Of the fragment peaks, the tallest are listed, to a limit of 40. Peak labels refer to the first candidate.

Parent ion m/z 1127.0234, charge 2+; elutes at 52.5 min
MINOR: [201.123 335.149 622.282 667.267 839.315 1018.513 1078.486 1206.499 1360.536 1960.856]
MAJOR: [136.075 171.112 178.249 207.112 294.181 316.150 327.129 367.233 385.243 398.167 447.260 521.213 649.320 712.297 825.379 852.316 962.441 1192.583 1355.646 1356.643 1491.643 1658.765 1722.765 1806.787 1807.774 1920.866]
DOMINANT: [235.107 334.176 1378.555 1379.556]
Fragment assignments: 136.075 is imm. Y; 171.112 is internal-AV; 201.123 is internal-LS; 207.112 is a2; 235.107 is b2; 294.181 is y2; 316.150 is internal-LSD; 334.176 is b3; 447.260 is b4; 649.320 is b6; 712.297 is y6; 825.379 is y7; 962.441 is y8; 1206.499 is y10; 1360.536 is y12-H2O; 1378.555 is y12; 1379.556 is y12 iso1; 1491.643 is y13; 1806.787 is y16
Peptide call: YAVLSDILGDEDHLGDMDFK
Posterior probability: 0.99
Modifications: none
Formula: C99H149N23O35S
Calculated monoisotopic mass: 2252.0307 Da
Bonds covered: 11 of 19
Protein's organism: Prevotella intermedia

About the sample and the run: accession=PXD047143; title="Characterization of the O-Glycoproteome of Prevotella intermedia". The sample material stems from Prevotella intermedia ATCC 25611 = DSM 20706. Experimental condition: strain: ATCC 25611. Digestion was done with trypsin. The instrument used was Orbitrap Fusion Lumos.